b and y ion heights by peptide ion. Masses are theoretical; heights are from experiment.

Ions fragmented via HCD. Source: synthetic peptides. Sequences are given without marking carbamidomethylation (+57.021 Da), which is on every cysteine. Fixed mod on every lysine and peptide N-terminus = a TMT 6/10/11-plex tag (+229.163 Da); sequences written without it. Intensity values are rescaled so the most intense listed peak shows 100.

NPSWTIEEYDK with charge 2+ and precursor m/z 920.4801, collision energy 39
344.213; I=100 (b1)
376.276; I=82 (y1)
441.266; I=9 (b2)
491.303; I=16 (y2)
528.298; I=23 (b3)
654.366; I=19 (y3)
714.377; I=12 (b4)
783.409; I=15 (y4)
815.425; I=14 (b5)
912.451; I=20 (y5)
928.509; I=7 (b6)
1025.535; I=9 (y6)
1057.552; I=6 (b7)
1126.583; I=12 (y7)
1186.594; I=5 (b8)
1312.662; I=5 (y8)
1349.657; I=1 (b9)
1399.694; I=3 (y9)
1464.684; I=4 (b10)
1496.747; I=13 (y10)

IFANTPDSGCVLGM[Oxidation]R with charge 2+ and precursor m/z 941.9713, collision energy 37
175.119; I=29 (y1)
343.254; I=100 (b1)
379.176; I=2 (y3)
490.323; I=60 (b2)
561.360; I=39 (b3)
675.403; I=50 (b4)
776.450; I=53 (b5)
895.412; I=9 (y8)
988.530; I=30 (b7)
1075.562; I=4 (b8)
1107.492; I=5 (y10)
1132.584; I=7 (b9)
1208.540; I=2 (y11)
1292.614; I=13 (b10)
1391.683; I=7 (b11)
1393.620; I=1 (y13)
1504.767; I=4 (b12)
1540.688; I=3 (y14)
1561.788; I=2 (b13)

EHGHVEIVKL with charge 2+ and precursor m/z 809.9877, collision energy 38
359.213; I=100 (b1)
395.214; I=5 (b5^2)
459.735; I=21 (b6^2)
489.360; I=74 (y2)
496.272; I=64 (b2)
516.277; I=4 (b7^2)
533.845; I=13 (y7^2)
553.293; I=51 (b3)
562.355; I=5 (y8^2)
588.428; I=62 (y3)
630.885; I=38 (y9^2)
690.352; I=81 (b4)
701.512; I=45 (y4)
744.440; I=59 (b9^2)
789.421; I=45 (b5)
830.555; I=72 (y5)
918.463; I=58 (b6)
929.623; I=50 (y6)
1031.547; I=41 (b7)
1066.682; I=27 (y7)
1123.704; I=37 (y8)
1130.616; I=31 (b8)
1260.763; I=22 (y9)

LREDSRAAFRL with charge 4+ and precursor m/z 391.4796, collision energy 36
132.102; I=8 (y1)
250.181; I=15 (b2^2)
288.203; I=3 (y2)
314.703; I=9 (b3^2)
329.524; I=12 (b6^3)
343.254; I=14 (b1)
353.203; I=3 (b7^3)
367.227; I=2 (y6^2)
372.216; I=100 (b4^2)
376.882; I=5 (b8^3)
407.555; I=3 (y10^3)
410.743; I=57 (y7^2)
415.732; I=12 (b5^2)
425.905; I=8 (b9^3)
435.271; I=23 (y3)
468.257; I=6 (y8^2)
506.309; I=20 (y4)
532.778; I=8 (y9^2)
577.346; I=18 (y5)
716.405; I=2 (b10^2)

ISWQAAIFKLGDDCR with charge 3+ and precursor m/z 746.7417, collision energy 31
175.119; I=6 (y1)
335.150; I=74 (y2)
343.254; I=12 (b1)
430.286; I=4 (b2)
450.177; I=18 (y3)
546.787; I=2 (y7^2)
616.366; I=3 (b3)
620.321; I=4 (y8^2)
622.225; I=4 (y5)
676.863; I=2 (y9^2)
712.382; I=3 (y10^2)
735.309; I=4 (y6)
744.424; I=4 (b4)
747.900; I=3 (y11^2)
752.458; I=15 (b9^2)
809.000; I=10 (b10^2)
811.930; I=4 (y12^2)
815.461; I=5 (b5)
837.511; I=2 (b11^2)
886.498; I=8 (b6)
895.024; I=29 (b12^2)
904.969; I=4 (y13^2)
948.485; I=22 (y14^2)
952.538; I=100 (b13^2)
999.582; I=4 (b7)
1032.553; I=6 (b14^2)
1092.567; I=2 (y7)
1146.651; I=1 (b8)
1239.635; I=4 (y8)

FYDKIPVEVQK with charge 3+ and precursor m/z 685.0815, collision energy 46
376.276; I=36 (y1)
377.239; I=31 (b1)
504.334; I=32 (y2)
506.797; I=40 (b4^2)
540.302; I=14 (b2)
563.339; I=18 (b5^2)
603.403; I=23 (y3)
611.865; I=5 (b6^2)
655.329; I=100 (b3)
661.400; I=5 (b7^2)
699.958; I=2 (y8^2)
725.921; I=8 (b8^2)
732.445; I=19 (y4)
775.455; I=1 (b9^2)
831.514; I=7 (y5)
928.567; I=39 (y6)
1012.587; I=12 (b4)
1041.651; I=3 (y7)
1125.671; I=4 (b5)

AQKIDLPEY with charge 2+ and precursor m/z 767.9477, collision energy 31
301.207; I=2 (b1)
408.177; I=11 (y3)
429.266; I=1 (b2)
450.308; I=4 (b4^2)
507.821; I=100 (b5^2)
521.261; I=3 (y4)
564.363; I=27 (b6^2)
612.889; I=6 (b7^2)
677.411; I=19 (b8^2)
786.524; I=2 (b3)
899.608; I=1 (b4)
1014.635; I=14 (b5)
1127.719; I=8 (b6)
1234.688; I=1 (y8)

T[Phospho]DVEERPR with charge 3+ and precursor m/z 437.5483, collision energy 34
175.119; I=9 (y1)
214.640; I=16 (y3^2)
272.172; I=18 (y2)
279.161; I=100 (y4^2)
343.683; I=9 (y5^2)
393.217; I=99 (y6^2)
450.730; I=8 (y7^2)
526.211; I=15 (b2)
557.315; I=2 (y4)
625.280; I=5 (b3)
686.358; I=1 (y5)
754.322; I=5 (b4)

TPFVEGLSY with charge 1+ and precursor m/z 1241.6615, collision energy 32
269.113; I=4 (y2)
331.218; I=100 (b1)
428.271; I=2 (b2)
568.261; I=3 (y5)
575.339; I=73 (b3)
667.330; I=5 (y6)
674.407; I=72 (b4)
803.450; I=82 (b5)
860.472; I=80 (b6)
911.451; I=28 (y8)
973.556; I=58 (b7)
1060.588; I=29 (b8)

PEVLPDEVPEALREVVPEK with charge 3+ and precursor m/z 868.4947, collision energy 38
253.163; I=3 (y2^2)
301.689; I=2 (y3^2)
327.223; I=1 (b1)
376.276; I=38 (y1)
456.266; I=100 (b2)
505.318; I=6 (y2)
543.329; I=2 (y7^2)
555.334; I=75 (b3)
599.871; I=2 (y8^2)
602.371; I=83 (y3)
635.390; I=12 (y9^2)
668.418; I=64 (b4)
701.440; I=16 (y4)
748.438; I=10 (y11^2)
797.972; I=9 (y12^2)
800.508; I=7 (y5)
837.967; I=1 (b13^2)
880.498; I=25 (b6)
902.488; I=3 (b14^2)
920.007; I=1 (y14^2)
929.551; I=7 (y6)
952.022; I=2 (b15^2)
968.533; I=17 (y15^2)
1001.557; I=1 (b16^2)
1009.540; I=27 (b7)
1025.075; I=5 (y16^2)
1074.609; I=2 (y17^2)
1085.652; I=2 (y7)
1108.609; I=19 (b8)
1139.131; I=1 (y18^2)
1198.736; I=1 (y8)
1269.773; I=4 (y9)
1334.704; I=4 (b10)
1405.741; I=1 (b11)
1495.868; I=15 (y11)
1518.825; I=1 (b12)
1594.937; I=3 (y12)
1723.979; I=4 (y13)
1839.006; I=1 (y14)
1936.059; I=13 (y15)

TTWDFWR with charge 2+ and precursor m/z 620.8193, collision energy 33
175.119; I=39 (y1)
331.218; I=12 (b1)
361.198; I=4 (y2)
432.266; I=7 (b2)
508.267; I=93 (y3)
618.345; I=7 (b3)
623.294; I=4 (y4)
733.372; I=100 (b4)
809.373; I=4 (y5)
880.440; I=33 (b5)
910.421; I=9 (y6)
1066.520; I=9 (b6)

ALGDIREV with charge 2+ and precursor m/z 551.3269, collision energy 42
118.086; I=7 (y1)
247.129; I=1 (y2)
301.207; I=23 (b1)
403.230; I=5 (y3)
414.291; I=12 (b2)
428.266; I=6 (b6^2)
471.313; I=12 (b3)
492.787; I=1 (b7^2)
516.314; I=84 (y4)
586.340; I=100 (b4)
688.362; I=2 (y6)
699.424; I=7 (b5)
801.446; I=4 (y7)

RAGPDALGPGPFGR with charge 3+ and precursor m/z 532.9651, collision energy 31
175.119; I=5 (y1)
229.158; I=1 (b2^2)
232.140; I=1 (y2)
238.634; I=2 (y4^2)
257.669; I=2 (b3^2)
315.672; I=17 (y6^2)
344.182; I=9 (y7^2)
363.708; I=100 (b5^2)
399.227; I=15 (b6^2)
455.769; I=18 (b7^2)
476.262; I=8 (y4)
484.280; I=22 (b8^2)
561.317; I=21 (b10^2)
630.336; I=22 (y6)
683.377; I=6 (b12^2)
687.357; I=28 (y7)
711.888; I=5 (b13^2)
726.410; I=4 (b5)
797.447; I=5 (b6)
800.441; I=7 (y8)
871.478; I=41 (y9)
910.531; I=4 (b7)
967.552; I=7 (b8)
1140.580; I=1 (y12)

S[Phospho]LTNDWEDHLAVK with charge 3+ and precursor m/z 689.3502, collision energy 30
376.276; I=38 (y1)
397.169; I=6 (b1)
398.766; I=31 (y5^2)
456.279; I=12 (y6^2)
475.344; I=39 (y2)
510.253; I=1 (b2)
520.801; I=3 (y7^2)
546.381; I=100 (y3)
611.300; I=1 (b3)
613.840; I=25 (y8^2)
659.465; I=45 (y4)
671.354; I=4 (y9^2)
704.293; I=48 (b9^2)
725.343; I=3 (b4)
728.375; I=4 (y10^2)
760.835; I=19 (b10^2)
778.899; I=3 (y11^2)
796.353; I=14 (b11^2)
796.524; I=4 (y5)
835.441; I=4 (y12^2)
840.370; I=14 (b5)
845.887; I=4 (b12^2)
911.551; I=3 (y6)
1026.449; I=2 (b6)
1040.594; I=1 (y7)
1155.492; I=4 (b7)
1270.519; I=13 (b8)